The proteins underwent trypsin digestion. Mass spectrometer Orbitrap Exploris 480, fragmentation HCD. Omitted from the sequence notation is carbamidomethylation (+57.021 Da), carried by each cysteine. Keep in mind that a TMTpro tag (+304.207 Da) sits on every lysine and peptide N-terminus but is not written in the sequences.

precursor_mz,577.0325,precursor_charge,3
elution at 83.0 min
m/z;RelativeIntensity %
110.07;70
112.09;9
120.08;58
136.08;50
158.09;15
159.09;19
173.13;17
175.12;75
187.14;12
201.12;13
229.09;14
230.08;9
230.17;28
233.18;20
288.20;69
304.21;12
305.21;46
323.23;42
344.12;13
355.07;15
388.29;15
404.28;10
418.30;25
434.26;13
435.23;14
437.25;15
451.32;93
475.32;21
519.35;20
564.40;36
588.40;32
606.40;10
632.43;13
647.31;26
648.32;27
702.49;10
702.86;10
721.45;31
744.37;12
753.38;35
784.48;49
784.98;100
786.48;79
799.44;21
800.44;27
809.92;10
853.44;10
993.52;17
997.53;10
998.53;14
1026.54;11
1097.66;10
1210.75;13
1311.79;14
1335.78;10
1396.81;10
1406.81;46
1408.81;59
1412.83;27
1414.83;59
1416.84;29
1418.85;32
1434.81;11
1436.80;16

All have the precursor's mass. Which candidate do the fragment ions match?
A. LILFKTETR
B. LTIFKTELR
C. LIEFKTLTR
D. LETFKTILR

B. Matching the b and y ions to the spectrum gives 3 for A, 10 for B, 3 for C and 5 for D.

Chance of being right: 0.99
Identified fragments: 175.12 is y1, 288.20 is y2, 1097.66 is y6, 1210.75 is y7, 1311.79 is y8, 418.30 is b1, 519.35 is b2, 632.43 is b3, 606.40 is b5 2+, 721.45 is b7 2+, 158.09 is y1-NH3, 112.09 is imm R-NH3, 120.08 is imm F, 305.21 is intact tag